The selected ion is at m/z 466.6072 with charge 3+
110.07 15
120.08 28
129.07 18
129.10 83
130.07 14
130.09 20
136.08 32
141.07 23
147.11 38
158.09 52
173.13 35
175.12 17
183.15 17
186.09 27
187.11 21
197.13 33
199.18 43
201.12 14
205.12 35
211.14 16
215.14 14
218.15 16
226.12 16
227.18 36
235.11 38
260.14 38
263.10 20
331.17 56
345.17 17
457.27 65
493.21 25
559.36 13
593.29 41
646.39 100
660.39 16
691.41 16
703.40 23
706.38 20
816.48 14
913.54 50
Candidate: NAVSLPLLKDEAK [99%]
Modifications: none
Formula: C62H108N16O20
Share of listed intensity explained: 33%
Bonds covered: 6 of 12
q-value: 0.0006
Precursor neutral mass: 1396.800 Da
Fragment ions:
110.07 15 ?
120.08 28 ?
129.07 18 ?
129.10 83 y1-H2O
130.07 14 ?
130.09 20 y1-NH3
136.08 32 ?
141.07 23 ?
147.11 38 y1
158.09 52 a2
173.13 35 ?
175.12 17 ?
183.15 17 ?
186.09 27 b2
187.11 21 ?
197.13 33 ?
199.18 43 ?
201.12 14 y2-NH3
205.12 35 ?
211.14 16 ?
215.14 14 ?
218.15 16 y2
226.12 16 ?
227.18 36 ?
235.11 38 ?
260.14 38 ?
263.10 20 ?
331.17 56 ?
345.17 17 ?
457.27 65 y8 2+
493.21 25 ?
559.36 13 ?
593.29 41 ?
646.39 100 ?
660.39 16 ?
691.41 16 ?
703.40 23 y6
706.38 20 ?
816.48 14 y7
913.54 50 y8

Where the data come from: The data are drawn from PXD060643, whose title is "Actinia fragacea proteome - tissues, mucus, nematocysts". Taxon: Actinia fragacea. Digestion of the proteins employed trypsin. Note that the data were acquired on Q Exactive HF with HCD fragmentation.